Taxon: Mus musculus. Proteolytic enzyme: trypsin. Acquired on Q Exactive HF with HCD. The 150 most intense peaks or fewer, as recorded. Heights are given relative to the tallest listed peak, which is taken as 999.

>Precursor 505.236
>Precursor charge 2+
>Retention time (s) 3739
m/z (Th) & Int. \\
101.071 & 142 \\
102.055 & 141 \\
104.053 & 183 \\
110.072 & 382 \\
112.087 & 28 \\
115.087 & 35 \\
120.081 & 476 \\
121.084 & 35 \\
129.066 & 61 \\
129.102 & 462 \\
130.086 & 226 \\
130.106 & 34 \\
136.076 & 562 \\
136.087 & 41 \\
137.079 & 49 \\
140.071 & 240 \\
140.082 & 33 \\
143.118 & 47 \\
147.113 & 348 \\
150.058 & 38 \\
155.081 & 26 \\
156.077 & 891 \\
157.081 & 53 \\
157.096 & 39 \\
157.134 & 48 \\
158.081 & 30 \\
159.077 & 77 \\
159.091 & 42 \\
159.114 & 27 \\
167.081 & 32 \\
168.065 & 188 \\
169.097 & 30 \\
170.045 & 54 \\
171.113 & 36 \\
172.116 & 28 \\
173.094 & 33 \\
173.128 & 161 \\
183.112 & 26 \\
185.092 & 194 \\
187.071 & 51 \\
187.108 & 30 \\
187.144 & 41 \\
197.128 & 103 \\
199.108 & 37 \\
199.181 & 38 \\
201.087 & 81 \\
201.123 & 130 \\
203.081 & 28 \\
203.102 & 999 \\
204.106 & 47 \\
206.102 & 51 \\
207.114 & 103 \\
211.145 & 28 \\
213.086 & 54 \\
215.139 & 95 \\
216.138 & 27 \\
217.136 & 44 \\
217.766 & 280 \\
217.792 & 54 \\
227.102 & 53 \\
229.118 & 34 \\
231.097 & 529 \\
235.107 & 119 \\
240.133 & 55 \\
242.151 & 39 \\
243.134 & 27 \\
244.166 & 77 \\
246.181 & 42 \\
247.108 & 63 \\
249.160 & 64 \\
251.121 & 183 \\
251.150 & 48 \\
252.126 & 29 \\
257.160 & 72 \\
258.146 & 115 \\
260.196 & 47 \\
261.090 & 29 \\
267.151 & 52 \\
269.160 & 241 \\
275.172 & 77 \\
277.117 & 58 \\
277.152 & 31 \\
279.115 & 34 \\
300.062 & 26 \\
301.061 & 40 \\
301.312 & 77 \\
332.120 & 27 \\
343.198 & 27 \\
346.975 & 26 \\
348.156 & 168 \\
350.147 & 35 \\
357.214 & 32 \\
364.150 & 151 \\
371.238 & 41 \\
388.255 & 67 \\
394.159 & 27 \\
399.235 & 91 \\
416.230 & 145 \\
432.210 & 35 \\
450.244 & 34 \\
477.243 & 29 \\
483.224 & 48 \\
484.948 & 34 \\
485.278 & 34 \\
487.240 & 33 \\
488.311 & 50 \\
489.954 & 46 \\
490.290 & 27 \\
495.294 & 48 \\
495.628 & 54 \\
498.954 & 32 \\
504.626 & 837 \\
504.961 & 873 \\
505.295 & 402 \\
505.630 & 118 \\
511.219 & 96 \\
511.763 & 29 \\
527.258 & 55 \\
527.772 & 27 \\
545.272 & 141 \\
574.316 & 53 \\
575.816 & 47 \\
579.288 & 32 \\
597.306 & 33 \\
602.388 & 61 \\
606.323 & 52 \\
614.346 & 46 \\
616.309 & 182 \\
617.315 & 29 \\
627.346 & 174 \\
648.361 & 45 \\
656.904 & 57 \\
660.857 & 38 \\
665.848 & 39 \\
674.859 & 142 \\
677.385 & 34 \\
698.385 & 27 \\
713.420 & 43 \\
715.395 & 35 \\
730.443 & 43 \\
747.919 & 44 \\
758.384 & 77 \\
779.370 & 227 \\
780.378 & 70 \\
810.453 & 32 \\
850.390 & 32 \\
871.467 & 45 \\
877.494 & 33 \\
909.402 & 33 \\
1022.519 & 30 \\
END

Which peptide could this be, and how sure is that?
TEYAEFLH (confident, 99%)

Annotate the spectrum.
156.077: y1 +H
269.160: y2 +L
416.230: y3 +F
545.272: y4 +E
616.309: y5 +A
779.370: y6 +Y
231.097: b2 +TE
394.159: b3 +Y
251.150: y2-H2O
527.258: y4-H2O
213.086: b2-H2O
203.102: a2
348.156: internal AEF
364.150: internal EYA
511.219: internal YAEF
102.055: imm E
110.072: imm H
120.081: imm F
136.076: imm Y
121.084: imm F 13C
137.079: imm Y 13C
157.081: y1 13C
204.106: a2 13C
617.315: y5 13C
780.378: y6 13C

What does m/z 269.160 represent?
Peak at m/z 269.160, assigned y2: the last 2 residues (LH), charge 1+.